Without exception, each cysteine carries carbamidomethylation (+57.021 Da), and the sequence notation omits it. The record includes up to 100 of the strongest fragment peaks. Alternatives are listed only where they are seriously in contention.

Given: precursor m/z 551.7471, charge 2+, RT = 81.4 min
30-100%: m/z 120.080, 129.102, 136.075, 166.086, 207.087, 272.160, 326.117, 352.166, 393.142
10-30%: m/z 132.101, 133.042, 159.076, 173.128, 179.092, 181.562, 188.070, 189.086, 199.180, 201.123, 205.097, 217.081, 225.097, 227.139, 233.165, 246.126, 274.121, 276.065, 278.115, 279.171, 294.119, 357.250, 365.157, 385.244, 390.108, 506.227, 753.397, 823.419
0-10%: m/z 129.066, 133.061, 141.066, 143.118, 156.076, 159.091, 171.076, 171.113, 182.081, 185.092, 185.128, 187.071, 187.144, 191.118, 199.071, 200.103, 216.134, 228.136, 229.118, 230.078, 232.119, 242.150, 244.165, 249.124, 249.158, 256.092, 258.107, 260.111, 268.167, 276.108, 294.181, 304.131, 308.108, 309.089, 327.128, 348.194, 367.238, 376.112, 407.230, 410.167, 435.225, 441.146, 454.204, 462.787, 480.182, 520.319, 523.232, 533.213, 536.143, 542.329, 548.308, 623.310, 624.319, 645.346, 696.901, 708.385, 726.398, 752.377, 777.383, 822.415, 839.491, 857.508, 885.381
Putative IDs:
1. TGLIYNDCF (prob. 0.99)
Modified residues: only the fixed ones | Precursor mass error: -0.4 ppm | Intensity explained: 39% | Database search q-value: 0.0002 | Precursor neutral mass: 1101.480 Da | Order taken from the database: T1-G2
Fragment annotation: 120.080: imm(F), 133.042: imm(C(cam)), 136.075: imm(Y), 141.066: b2-H2O, 159.076: b2, 166.086: y1, 244.165: a3, 272.160: b3, 308.108: y2-H2O, 326.117: y2, 357.250: a4, 367.238: b4-H2O, 385.244: b4, 390.108: internal NDC, 393.142: internal YND, 441.146: y3, 506.227: internal IYND, 548.308: b5, 777.383: b7

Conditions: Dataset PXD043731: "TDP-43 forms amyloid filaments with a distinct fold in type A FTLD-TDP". Derived from Homo sapiens. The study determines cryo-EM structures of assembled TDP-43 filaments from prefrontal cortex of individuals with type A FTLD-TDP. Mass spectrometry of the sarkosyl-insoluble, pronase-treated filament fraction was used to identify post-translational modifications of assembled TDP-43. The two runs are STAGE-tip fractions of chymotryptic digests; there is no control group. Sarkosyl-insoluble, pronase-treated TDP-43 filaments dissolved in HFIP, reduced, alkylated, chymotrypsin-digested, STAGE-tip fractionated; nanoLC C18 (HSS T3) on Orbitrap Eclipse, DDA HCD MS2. The digestion used chymotrypsin. Fragmentation by HCD; spectra measured on Orbitrap Eclipse.